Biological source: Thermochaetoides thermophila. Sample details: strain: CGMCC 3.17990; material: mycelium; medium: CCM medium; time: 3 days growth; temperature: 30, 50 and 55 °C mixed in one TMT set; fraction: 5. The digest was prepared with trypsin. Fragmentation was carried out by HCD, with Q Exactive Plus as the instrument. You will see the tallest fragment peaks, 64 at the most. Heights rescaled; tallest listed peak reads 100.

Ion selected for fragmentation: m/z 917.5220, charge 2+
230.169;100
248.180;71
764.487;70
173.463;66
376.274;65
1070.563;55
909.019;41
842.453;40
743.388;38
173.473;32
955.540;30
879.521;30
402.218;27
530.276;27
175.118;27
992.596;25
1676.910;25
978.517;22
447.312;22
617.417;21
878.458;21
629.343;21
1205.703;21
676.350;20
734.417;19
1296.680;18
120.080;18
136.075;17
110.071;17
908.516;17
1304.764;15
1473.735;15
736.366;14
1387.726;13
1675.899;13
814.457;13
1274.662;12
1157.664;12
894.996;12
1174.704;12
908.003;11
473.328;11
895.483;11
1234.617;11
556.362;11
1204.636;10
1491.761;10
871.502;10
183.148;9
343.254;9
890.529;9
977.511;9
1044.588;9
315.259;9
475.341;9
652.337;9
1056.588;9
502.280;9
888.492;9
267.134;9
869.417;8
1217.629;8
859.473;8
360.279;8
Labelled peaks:
- y1 +K(+229.16), 376.274
- y2 +A, 447.312
- y4 +GL, 617.417
- y5 +F, 764.487
- y6 +D, 879.521
- y7 +I, 992.596
- y9 +NV, 1205.703
- y10 +V, 1304.764
- b2 +(+229.16)-GN(+0.98), 402.218
- b3 +Q, 530.276
- b4 +V, 629.343
- b5 +N, 743.388
- b6 +V, 842.453
- b7 +I, 955.540
- b8 +D, 1070.563
- b9 +F, 1217.629
- b10 +G, 1274.662
- b11 +L, 1387.726
- a3, 502.280
- a6, 814.457
- precursor-18^2, 908.516
- precursor-17^2, 909.019
- imm(F), 120.080
- tag ion, 230.169
Rank 1: (+229.16)-GN(+0.98)QVNVIDFGLAK(+229.16)
How sure: near certain, 98%
Chemical formula: C77[13C]8H138N18[15N]2O24
Matched intensity: 54%
Backbone bonds with an ion: 11 of 12
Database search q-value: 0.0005
Protein match: non-specific serine/threonine protein kinase (CTHT_0007940, G0RZX2)
Organism: Chaetomium thermophilum
Residues the ladder does not order: G1-N2